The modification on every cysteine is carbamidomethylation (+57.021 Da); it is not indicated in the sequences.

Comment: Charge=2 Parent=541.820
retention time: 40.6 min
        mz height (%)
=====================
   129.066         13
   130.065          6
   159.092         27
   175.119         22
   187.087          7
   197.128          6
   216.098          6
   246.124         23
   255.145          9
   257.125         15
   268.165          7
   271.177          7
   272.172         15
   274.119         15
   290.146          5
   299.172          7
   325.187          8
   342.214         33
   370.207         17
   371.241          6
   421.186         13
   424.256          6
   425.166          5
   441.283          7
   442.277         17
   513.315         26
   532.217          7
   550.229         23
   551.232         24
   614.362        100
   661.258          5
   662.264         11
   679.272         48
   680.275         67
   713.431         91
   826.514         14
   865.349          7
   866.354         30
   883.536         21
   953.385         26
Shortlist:
1. AGAGLVTAAVPR (99%)
Modified residues: none
Elemental formula: C47H83N15O14
Calculated monoisotopic mass: 1081.6244 Da
Cleavages seen: 10 of 11
Measured neutral mass: 1081.625 Da
Ion assignments: 129.066 b2, 175.119 y1, 197.128 internal-VP, 255.145 y2-17, 257.125 b4, 268.165 internal-AVP, 272.172 y2, 299.172 y6-17(2+), 342.214 a5, 370.207 b5, 371.241 y3, 442.277 y4, 513.315 y5, 614.362 y6, 713.431 y7, 826.514 y8, 883.536 y9
Likely co-fragmented peptide: GASWEEMDR, charge 2, m/z 540.72; its peaks: 216.098 b3, 290.146 y2, 421.186 y3, 550.229 y4, 679.272 y5, 865.349 y6

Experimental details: The sample was sourced from Moorella thermoacetica ATCC 39073. Recorded for this sample: strain: ATCC 39073. Cleavage enzyme: trypsin. Spectra were recorded on Orbitrap Fusion Lumos using HCD fragmentation.